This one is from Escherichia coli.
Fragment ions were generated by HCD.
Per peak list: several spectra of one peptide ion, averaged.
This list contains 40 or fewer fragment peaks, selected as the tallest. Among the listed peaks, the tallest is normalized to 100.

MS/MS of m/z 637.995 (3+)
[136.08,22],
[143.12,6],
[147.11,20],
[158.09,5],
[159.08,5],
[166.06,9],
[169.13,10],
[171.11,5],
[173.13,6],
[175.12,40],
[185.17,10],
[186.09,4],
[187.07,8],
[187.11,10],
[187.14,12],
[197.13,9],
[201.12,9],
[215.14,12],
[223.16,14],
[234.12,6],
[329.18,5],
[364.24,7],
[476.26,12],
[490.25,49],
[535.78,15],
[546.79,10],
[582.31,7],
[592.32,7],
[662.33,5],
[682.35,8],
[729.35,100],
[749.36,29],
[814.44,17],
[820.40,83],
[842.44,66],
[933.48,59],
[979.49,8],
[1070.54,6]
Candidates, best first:
1) GRVTEADIHIASQLMDR	90%
Mods: none
Theoretical neutral mass: 1910.9632 Da
Protein match: Co-chaperone protein DjlA (djlA, P31680)
Protein positions: 70-86
Taxon: Escherichia coli
Order not fixed by the main ion series: G1-D7, Q13-D16
Matched peaks: 158.09 [y1-NH3], 159.08 [int. AS], 173.13 [int. VT-CO], 175.12 [y1], 187.07 [int. AD], 201.12 [int. VT], 329.18 [int. SQL], 364.24 [int. IHI], 490.25 [b9²⁺], 535.78 [y9²⁺], 546.79 [b10²⁺], 582.31 [b11²⁺], 592.32 [y10²⁺], 662.33 [y5], 729.35 [b7], 749.36 [y6], 814.44 [a8], 820.40 [y7], 842.44 [b8], 933.48 [y8], 979.49 [b9], 1070.54 [y9]